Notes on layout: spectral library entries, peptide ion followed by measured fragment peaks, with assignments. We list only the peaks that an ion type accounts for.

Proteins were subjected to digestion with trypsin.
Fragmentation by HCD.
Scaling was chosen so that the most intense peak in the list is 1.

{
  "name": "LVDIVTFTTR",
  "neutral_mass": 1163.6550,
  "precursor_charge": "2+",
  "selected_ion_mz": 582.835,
  "peaks": [[175.119, 0.08, "y1+"], [185.165, 0.70, "a2+"], [201.123, 0.16, "int VT"], [213.160, 0.26, "b2+"], [229.119, 0.06, "int DI"], [310.175, 0.07, "b3-H2O+"], [328.187, 0.49, "b3+"], [625.329, 0.46, "y5+"], [724.396, 0.55, "y6+"], [837.485, 0.19, "y7+"], [952.509, 1.00, "y8+"], [1051.580, 0.10, "y9+"]]
}
Certainty: very high

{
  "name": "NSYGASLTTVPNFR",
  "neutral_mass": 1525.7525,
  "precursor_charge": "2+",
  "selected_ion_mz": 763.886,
  "peaks": [[174.088, 0.07, "a2+"], [175.119, 0.07, "y1+"], [184.071, 0.05, "b2-H2O+"], [201.123, 0.05, "int SL"], [202.082, 0.20, "b2+"], [221.091, 0.05, "int YG"], [292.128, 0.06, "int YGA"], [347.133, 0.05, "b3-H2O+"], [365.146, 0.11, "b3+"], [516.258, 0.20, "y4-NH3+"], [533.284, 1.00, "y4+"], [632.351, 0.08, "y5+"], [733.396, 0.49, "y6+"], [834.446, 0.69, "y7+"], [947.529, 0.42, "y8+"], [1034.562, 0.67, "y9+"], [1162.620, 0.69, "y11+"], [1325.692, 0.08, "y12+"]]
}
Certainty: very high

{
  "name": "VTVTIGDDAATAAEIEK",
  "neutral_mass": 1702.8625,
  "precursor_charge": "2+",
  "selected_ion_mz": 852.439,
  "peaks": [[173.129, 0.19, "a2+"], [183.113, 0.23, "b2-H2O+"], [187.144, 0.19, "int TI-CO"], [201.123, 0.40, "b2+"], [215.138, 0.05, "int TI"], [258.145, 0.08, "y2-H2O+"], [276.155, 0.04, "y2+"], [282.181, 0.29, "b3-H2O+"], [284.160, 0.17, "int TVT-H2O"], [302.170, 0.10, "int TVT"], [383.227, 0.40, "b4-H2O+"], [389.240, 0.09, "y3+"], [401.238, 0.19, "b4+"], [496.311, 0.11, "b5-H2O+"], [518.282, 0.12, "y4+"], [589.318, 0.20, "y5+"], [660.354, 0.14, "y6+"], [761.400, 0.14, "y7+"], [832.443, 0.19, "y8+"], [903.488, 0.14, "y9+"], [1018.501, 0.10, "y10+"], [1133.535, 0.04, "y11+"], [1190.553, 1.00, "y12+"], [1303.646, 0.25, "y13+"], [1404.685, 0.25, "y14+"]]
}
Certainty: very high

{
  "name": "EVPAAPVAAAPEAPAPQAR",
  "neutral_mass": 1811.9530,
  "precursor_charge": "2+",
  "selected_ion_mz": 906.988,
  "peaks": [[141.102, 0.06, "int PA-CO"], [169.097, 0.19, "int PA"], [175.119, 0.03, "y1+"], [201.123, 0.06, "a2+"], [240.134, 0.42, "int PAA"], [268.165, 0.06, "int VPA"], [339.204, 0.15, "int VPAA"], [369.177, 0.14, "int AAPE"], [379.199, 0.06, "b4-H2O+"], [410.240, 0.16, "int PVAAA"], [436.257, 0.06, "int PAAPV"], [468.246, 0.13, "b5+"], [471.267, 0.04, "y4+"], [507.292, 0.04, "int PAAPVA"], [639.359, 0.15, "y6+"], [673.361, 0.12, "y14++"], [710.394, 0.12, "y7+"], [936.489, 0.80, "y9+"], [1007.530, 0.31, "y10+"], [1078.565, 0.27, "y11+"], [1149.600, 0.18, "y12+"], [1345.721, 1.00, "y14+"]]
}
Certainty: very high